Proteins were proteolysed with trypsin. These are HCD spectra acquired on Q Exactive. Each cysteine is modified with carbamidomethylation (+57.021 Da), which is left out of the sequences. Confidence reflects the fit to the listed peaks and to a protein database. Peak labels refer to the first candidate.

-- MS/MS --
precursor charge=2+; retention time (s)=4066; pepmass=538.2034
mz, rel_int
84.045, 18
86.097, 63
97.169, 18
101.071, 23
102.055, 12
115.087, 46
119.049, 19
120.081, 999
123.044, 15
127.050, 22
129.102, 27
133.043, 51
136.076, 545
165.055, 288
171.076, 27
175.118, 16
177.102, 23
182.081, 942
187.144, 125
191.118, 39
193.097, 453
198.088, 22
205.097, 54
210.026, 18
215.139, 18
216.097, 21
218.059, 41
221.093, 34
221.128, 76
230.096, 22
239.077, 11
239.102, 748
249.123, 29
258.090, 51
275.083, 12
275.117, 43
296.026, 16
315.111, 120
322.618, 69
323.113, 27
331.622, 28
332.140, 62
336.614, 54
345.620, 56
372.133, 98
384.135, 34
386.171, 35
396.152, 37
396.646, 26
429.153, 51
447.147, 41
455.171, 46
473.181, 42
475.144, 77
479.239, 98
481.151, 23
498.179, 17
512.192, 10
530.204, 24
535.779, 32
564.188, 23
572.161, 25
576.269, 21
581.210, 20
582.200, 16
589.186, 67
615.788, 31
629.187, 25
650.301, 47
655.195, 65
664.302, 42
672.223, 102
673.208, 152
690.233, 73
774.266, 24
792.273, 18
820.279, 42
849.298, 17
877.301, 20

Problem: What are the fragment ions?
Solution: 120.081 is Imm-F; 133.043 is a1; 136.076 is Imm-Y; 177.102 is internal FG-28; 182.081 is y1; 198.088 is internal NT-18; 205.097 is internal FG; 216.097 is internal NT; 218.059 is b2; 221.093 is y2-18; 221.128 is internal TF-28; 230.096 is internal PC-28; 239.102 is y2; 249.123 is internal TF; 258.090 is internal PC; 275.083 is internal CN; 315.111 is b3; 372.133 is internal PCN; 386.171 is y3; 429.153 is internal GPCN; 447.147 is a4; 473.181 is internal PCNT; 475.144 is b4; 572.161 is b5-17; 589.186 is b5; 672.223 is b6-18; 673.208 is b6-17; 690.233 is b6; 820.279 is b7-17; 877.301 is b8-17

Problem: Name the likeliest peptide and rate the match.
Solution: CGPCNTFGY, 0.99

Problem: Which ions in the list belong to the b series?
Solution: b2, b3, b4, b5 and b6.

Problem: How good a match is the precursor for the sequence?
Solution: With a calculated m/z of 538.2022, the error comes to +2.2 ppm.

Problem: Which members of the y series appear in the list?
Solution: y1, y2 and y3.